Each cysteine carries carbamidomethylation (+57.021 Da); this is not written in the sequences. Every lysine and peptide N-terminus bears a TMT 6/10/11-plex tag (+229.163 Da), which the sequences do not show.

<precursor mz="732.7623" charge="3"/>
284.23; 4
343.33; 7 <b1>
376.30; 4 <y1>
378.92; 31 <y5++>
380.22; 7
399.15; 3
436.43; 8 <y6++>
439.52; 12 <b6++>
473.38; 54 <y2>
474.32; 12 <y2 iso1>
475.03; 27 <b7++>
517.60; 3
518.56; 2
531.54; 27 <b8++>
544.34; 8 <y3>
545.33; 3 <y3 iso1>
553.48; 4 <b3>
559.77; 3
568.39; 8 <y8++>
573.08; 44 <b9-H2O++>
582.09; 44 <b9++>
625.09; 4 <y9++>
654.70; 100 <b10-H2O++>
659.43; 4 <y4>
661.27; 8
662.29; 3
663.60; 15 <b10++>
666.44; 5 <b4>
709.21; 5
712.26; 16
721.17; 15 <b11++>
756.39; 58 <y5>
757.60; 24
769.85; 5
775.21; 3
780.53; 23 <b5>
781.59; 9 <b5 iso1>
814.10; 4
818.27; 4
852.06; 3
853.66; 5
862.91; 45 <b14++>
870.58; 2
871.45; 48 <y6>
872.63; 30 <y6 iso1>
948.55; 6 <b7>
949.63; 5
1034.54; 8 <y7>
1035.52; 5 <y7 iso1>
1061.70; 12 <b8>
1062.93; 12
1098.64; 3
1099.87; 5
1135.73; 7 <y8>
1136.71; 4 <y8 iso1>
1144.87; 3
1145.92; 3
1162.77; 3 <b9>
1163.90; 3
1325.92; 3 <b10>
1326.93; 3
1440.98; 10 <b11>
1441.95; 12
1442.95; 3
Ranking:
* LPILNPALTYDPDAPK (very high)
PTMs: only the fixed ones | Formula: C97[13C]8H168N20[15N]2O28 | Calculated monoisotopic mass: 2195.2608 Da | Precursor mass error: +2.0 ppm | Intensity explained: 82% | Backbone bonds with an ion: 14 of 15 | Order not shown by the fragments: P2-I3

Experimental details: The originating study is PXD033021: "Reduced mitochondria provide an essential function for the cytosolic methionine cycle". Organism: Paratrimastix pyriformis. Sample conditions: material: cells; tmt channels: differential centrifugation subcellular fractions (LOPIT). Digestion of the proteins employed trypsin. Peptides were fragmented with CID and the spectra were recorded on Orbitrap Fusion. MS2 resolution: low (0.5 m/z tolerance).